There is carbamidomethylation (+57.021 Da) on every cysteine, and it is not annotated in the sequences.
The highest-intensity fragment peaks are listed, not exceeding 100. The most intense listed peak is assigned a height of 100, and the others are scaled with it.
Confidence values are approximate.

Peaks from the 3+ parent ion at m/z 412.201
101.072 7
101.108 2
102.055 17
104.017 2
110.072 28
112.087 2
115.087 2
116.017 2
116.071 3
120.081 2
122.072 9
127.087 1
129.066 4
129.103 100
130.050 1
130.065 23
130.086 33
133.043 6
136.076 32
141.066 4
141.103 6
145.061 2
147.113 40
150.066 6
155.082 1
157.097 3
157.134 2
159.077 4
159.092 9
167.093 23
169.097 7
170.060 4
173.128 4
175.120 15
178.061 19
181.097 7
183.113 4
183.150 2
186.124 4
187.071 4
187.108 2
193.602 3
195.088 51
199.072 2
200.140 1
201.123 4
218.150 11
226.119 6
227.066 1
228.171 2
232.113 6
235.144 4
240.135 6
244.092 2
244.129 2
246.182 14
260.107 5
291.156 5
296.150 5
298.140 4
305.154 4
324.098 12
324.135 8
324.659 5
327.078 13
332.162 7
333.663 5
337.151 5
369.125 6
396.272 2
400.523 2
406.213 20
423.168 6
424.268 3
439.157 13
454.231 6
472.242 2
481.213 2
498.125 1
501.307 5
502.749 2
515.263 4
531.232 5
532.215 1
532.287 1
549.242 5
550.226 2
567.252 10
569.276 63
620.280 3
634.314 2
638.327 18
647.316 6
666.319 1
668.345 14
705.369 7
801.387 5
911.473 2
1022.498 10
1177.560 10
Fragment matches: 147.113 = y1 | 246.182 = y2 | 406.213 = y3 | 569.276 = y4 | 668.345 = y5 | 911.473 = y7 | 1177.560 = y9 | 195.088 = b2 | 439.157 = b4 | 567.252 = b5 | 666.319 = b6 | 333.663 = b6++ | 129.103 = y1-H2O | 130.086 = y1-NH3 | 228.171 = y2-H2O | 1022.498 = y8-H2O | 549.242 = b5-H2O | 550.226 = b5-NH3 | 324.659 = b6-H2O++ | 167.093 = a2 | 638.327 = a6 | 232.113 = int. CV-CO | 244.129 = int. DK | 260.107 = int. CV | 423.168 = int. VYC | 472.242 = int. EDKV | 101.108 = immonium K | 102.055 = immonium E | 110.072 = immonium H | 133.043 = immonium C(cam) | 136.076 = immonium Y
Possible peptides:
1. GHEDKVYCVK - confident
PTMs: only the fixed ones
Calculated monoisotopic mass: 1233.5812 Da
Bond coverage: 9 of 9
Protein: Uncharacterized protein (Tb07.26A24.470, Q57X86)
Stretches of unproven order: none

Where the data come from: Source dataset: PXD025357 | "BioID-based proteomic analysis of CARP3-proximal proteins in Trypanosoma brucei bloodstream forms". Organism of origin: Trypanosoma brucei. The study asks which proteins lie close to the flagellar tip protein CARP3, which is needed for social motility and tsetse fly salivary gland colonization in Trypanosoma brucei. Sample details: material: cells; time: bloodstream form. The digesting enzyme was trypsin. The measurements were made on Q Exactive. Charge deconvolution was applied to those fragments whose charge was readable.